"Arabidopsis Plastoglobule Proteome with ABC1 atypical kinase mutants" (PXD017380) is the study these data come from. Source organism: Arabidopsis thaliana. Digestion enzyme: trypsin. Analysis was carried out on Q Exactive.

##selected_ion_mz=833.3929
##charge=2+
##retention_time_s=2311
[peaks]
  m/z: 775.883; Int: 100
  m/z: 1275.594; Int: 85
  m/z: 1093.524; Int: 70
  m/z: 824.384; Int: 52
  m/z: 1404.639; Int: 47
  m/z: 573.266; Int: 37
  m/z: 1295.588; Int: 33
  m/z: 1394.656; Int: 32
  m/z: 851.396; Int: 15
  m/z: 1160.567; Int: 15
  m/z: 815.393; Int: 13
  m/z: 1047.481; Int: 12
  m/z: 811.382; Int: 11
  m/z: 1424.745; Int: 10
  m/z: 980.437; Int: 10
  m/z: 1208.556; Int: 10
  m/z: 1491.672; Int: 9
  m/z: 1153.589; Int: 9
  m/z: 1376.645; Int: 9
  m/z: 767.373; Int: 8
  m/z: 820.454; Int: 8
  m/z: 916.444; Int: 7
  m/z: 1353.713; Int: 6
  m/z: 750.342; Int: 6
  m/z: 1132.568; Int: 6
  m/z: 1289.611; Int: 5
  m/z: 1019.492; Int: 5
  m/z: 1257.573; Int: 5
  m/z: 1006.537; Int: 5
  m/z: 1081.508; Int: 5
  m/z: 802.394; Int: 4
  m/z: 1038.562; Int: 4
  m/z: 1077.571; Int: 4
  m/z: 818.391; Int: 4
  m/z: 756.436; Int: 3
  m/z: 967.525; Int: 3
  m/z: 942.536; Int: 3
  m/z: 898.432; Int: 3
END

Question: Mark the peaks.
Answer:
750.342 → y6
851.396 → y7 +T
980.437 → y8 +E
1093.524 → y9 +L
1208.556 → y10 +D
1295.588 → y11 +S
1394.656 → y12 +V
775.883 → y13^2+ +R
573.266 → b5
815.393 → b7 +LE
916.444 → b8 +T
1047.481 → b9 +M
1160.567 → b10 +L
1275.594 → b11 +D
1404.639 → b12 +E
1491.672 → b13 +S
1376.645 → y12-H2O
767.373 → y13-NH3^2+
898.432 → b8-H2O
1257.573 → b11-H2O
1019.492 → a9
1132.568 → a10
824.384 → parent-H2O^2+

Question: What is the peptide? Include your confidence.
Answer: DRVSDLETMLDESR (secure, 99%)

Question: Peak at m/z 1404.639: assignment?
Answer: The annotation at m/z 1404.639 is b12, which stands for the first 12 residues (DRVSDLETMLDE), charge 1+.

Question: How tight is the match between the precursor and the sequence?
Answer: +2.2 ppm, based on a calculated m/z of 833.3911.

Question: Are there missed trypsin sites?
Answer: It contains 1, located after R2.

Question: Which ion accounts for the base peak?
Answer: The signal at m/z 775.883 corresponds to y13^2+, namely the last 13 residues (RVSDLETMLDESR), charge 2+.